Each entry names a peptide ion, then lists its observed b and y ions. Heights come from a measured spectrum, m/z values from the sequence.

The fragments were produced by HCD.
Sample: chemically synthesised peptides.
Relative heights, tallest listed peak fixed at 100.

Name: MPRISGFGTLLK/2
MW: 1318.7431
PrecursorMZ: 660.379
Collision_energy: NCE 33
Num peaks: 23
147.11 100 y1
260.20 78 y2
373.28 16 y3
385.20 6 b3
423.72 5 b8++
474.24 21 b9++
474.33 4 y4
498.29 3 b4
530.78 11 b10++
531.35 4 y5
546.33 6 y10++
585.32 4 b5
587.33 5 b11++
594.86 6 y11++
735.44 4 y7
789.41 18 b7
822.47 6 y8
846.43 17 b8
935.56 5 y9
947.48 75 b9
1060.56 92 b10
1173.64 52 b11
1188.71 2 y11

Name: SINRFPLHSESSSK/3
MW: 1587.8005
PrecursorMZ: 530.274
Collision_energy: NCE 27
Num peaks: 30
147.11 17 y1
201.12 12 b2
234.14 7 y2
309.67 9 b5++
321.18 3 y3
358.20 27 b6++
381.17 82 y7++
408.21 13 y4
414.74 4 b7++
471.27 6 b4
483.27 55 b8++
486.24 10 y9++
526.79 23 b9++
537.25 14 y5
559.78 3 y10++
591.31 17 b10++
618.34 32 b5
624.28 100 y6
634.82 12 b11++
637.83 3 y11++
678.34 12 b12++
694.85 77 y12++
715.39 3 b6
721.85 20 b13++
751.39 3 y13++
761.34 47 y7
828.47 78 b7
874.43 7 y8
965.53 3 b8
971.48 3 y9

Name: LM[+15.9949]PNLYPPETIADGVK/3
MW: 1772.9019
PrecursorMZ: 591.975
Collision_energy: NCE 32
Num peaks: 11
147.11 46 y1
261.13 38 b2
303.20 21 y3
465.25 16 y9++
472.22 24 b4
489.27 18 y5
513.78 43 y10++
585.31 100 b5
748.37 39 b6
929.49 21 y9
1026.55 28 y10

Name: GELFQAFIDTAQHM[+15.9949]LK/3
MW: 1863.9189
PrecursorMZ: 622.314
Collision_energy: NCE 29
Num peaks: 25
147.11 8 y1
187.07 68 b2
260.20 4 y2
300.16 43 b3
372.20 1 y6++
407.23 6 y3
422.72 6 y7++
447.22 7 b4
480.23 8 y8++
536.78 16 y9++
544.29 16 y4
575.28 4 b5
610.31 38 y10++
645.83 83 y11++
646.32 26 b6
672.35 10 y5
709.86 67 y12++
743.39 12 y6
783.39 100 y13++
839.93 37 y14++
844.43 20 y7
959.46 44 y8
1072.55 27 y9
1219.61 19 y10
1290.65 19 y11

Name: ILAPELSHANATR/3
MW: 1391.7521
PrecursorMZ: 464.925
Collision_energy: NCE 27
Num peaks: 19
175.12 3 y1
227.18 35 b2
276.17 1 y2
298.21 5 b3
335.17 3 y6++
347.20 2 y3
378.69 3 y7++
435.23 10 y8++
461.25 5 y4
499.75 9 y9++
532.28 10 y5
548.28 100 y10++
583.80 87 y11++
640.34 14 y12++
669.34 12 y6
756.37 19 y7
869.46 10 y8
998.50 6 y9
1095.55 2 y10

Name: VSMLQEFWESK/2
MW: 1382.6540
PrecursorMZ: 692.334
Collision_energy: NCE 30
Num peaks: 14
147.11 55 y1
187.11 51 b2
234.14 56 y2
318.15 34 b3
363.19 24 y3
431.23 19 b4
477.22 12 y7++
549.27 50 y4
696.34 41 y5
825.38 75 y6
953.44 100 y7
1066.52 75 y8
1197.56 43 y9
1284.59 33 y10

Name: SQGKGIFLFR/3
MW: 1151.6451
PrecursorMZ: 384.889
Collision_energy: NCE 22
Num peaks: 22
161.60 1 y2++
175.12 8 y1
216.10 31 b2
218.14 9 y3++
273.12 1 b3
286.16 2 b6++
291.67 22 y4++
322.19 66 y2
359.70 3 b7++
401.21 2 b4
416.24 1 b8++
435.27 85 y3
440.77 4 y7++
458.24 5 b5
469.28 100 y8++
533.31 11 y9++
571.32 31 b6
582.34 62 y4
695.42 4 y5
718.39 15 b7
752.45 29 y6
831.47 1 b8

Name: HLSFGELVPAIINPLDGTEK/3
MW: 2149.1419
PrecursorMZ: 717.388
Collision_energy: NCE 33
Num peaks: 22
147.11 20 y1
251.15 18 b2
338.18 6 b3
380.20 11 y7++
392.70 9 b7++
434.22 25 y4
442.24 11 b8++
542.27 8 b5
549.25 12 y5
634.35 55 y12++
662.34 8 y6
671.31 61 b6
759.39 83 y7
784.40 100 b7
873.43 63 y8
883.47 93 b8
986.52 47 y9
1051.56 24 b10
1099.60 23 y10
1164.64 11 b11
1170.64 12 y11
1267.69 49 y12

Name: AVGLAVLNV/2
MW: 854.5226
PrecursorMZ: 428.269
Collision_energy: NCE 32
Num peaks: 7
118.09 57 y1
171.11 100 b2
228.13 98 b3
232.13 62 y2
341.22 93 b4
412.26 78 b5
511.32 30 b6